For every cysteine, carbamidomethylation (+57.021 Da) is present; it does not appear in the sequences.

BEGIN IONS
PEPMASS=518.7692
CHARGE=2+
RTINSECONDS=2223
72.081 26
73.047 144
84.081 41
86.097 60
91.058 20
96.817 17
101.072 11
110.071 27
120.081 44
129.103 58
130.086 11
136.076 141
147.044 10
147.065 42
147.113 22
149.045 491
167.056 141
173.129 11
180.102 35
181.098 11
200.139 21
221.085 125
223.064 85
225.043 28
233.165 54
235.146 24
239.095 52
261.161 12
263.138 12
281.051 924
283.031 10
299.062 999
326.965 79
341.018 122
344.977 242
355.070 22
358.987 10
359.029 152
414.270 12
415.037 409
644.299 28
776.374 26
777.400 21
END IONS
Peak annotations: 84.081 is imm(K-NH3), 86.097 is imm(L/I), 120.081 is imm(F), 129.103 is y1-H2O+, 130.086 is y1-NH3+, 147.113 is y1+, 200.139 is y2-H2O+, 233.165 is a2+, 261.161 is b2+, 776.374 is y7+
Peptide call: FLEEGDKAK - 90%
Modifications: none | Theoretical neutral mass: 1035.5237 Da | Explained intensity: 7% | Cleavages seen: 2 of 8 | Organism: Escherichia coli | Precursor neutral mass: 1035.524 Da | Order not shown by the fragments: F1-L2, E3-A8

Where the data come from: The material is from Escherichia coli. Protease: trypsin. Fragmentation by HCD; spectra measured on Q Exactive Plus.